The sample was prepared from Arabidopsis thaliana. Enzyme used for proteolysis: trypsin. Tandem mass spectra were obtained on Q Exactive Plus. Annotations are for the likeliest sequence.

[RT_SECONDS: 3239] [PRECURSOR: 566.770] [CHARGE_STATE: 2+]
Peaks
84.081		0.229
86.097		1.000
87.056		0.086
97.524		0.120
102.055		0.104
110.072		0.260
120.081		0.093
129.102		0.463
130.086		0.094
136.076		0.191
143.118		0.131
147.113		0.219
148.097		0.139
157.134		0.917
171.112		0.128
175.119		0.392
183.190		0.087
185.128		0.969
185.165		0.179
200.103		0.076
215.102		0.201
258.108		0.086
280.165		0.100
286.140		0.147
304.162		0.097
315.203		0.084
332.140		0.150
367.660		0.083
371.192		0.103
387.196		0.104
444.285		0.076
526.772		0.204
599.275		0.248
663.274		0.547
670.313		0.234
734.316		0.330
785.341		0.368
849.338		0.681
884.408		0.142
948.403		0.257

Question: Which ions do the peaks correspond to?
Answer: y1 175.119, y2 304.162, y5 663.274, y5^2 332.140, y6 734.316, y6^2 367.660, y7 849.338, y8 948.403, b2 185.128, y3-64 387.196, y5-64 599.275, y6-64 670.313, y7-64 785.341, y8-64 884.408, a2 157.134, int(VD) 215.102, int(VDA) 286.140, immonium L/I 86.097, immonium E 102.055

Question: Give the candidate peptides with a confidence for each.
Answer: ALVDAPDM[Oxidation]ER (confidence 99%)

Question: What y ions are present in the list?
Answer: y1, y2, y5, y6, y7 and y8.